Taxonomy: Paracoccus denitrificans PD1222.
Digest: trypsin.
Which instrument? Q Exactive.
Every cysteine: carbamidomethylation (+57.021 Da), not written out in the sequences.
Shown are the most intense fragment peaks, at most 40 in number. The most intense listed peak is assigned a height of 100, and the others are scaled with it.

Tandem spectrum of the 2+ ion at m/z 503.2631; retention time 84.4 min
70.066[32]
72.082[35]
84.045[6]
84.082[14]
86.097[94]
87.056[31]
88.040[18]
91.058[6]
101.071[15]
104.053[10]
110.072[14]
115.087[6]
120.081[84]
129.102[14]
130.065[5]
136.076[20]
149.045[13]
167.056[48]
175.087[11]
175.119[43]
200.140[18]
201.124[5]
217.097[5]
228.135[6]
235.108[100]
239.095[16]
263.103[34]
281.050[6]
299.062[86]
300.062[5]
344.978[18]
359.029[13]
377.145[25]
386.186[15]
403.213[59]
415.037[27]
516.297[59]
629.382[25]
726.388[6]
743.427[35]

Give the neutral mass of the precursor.
Evaluating 2 × (m/z − 1.00728) gives 1004.512 Da.

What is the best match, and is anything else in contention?
DFNILPMR
Posterior probability: 0.99

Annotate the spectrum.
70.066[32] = imm(P)
72.082[35] = unknown
84.045[6] = unknown
84.082[14] = unknown
86.097[94] = imm(L/I)
87.056[31] = imm(N)
88.040[18] = a1
91.058[6] = unknown
101.071[15] = unknown
104.053[10] = imm(M)
110.072[14] = unknown
115.087[6] = unknown
120.081[84] = imm(F)
129.102[14] = unknown
130.065[5] = unknown
136.076[20] = unknown
149.045[13] = unknown
167.056[48] = unknown
175.087[11] = unknown
175.119[43] = y1
200.140[18] = int NI-CO
201.124[5] = unknown
217.097[5] = unknown
228.135[6] = int NI
235.108[100] = a2
239.095[16] = unknown
263.103[34] = b2
281.050[6] = unknown
299.062[86] = unknown
300.062[5] = unknown
344.978[18] = unknown
359.029[13] = unknown
377.145[25] = b3
386.186[15] = y3-NH3
403.213[59] = y3
415.037[27] = unknown
516.297[59] = y4
629.382[25] = y5
726.388[6] = unknown
743.427[35] = y6

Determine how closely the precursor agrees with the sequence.
Referenced to the computed m/z of 503.2629, the error is +0.3 ppm.

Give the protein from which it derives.
Transcriptional regulator, LysR family (Pden_4248, A1B9W8), residues 165 to 172.

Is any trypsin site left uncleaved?
Zero.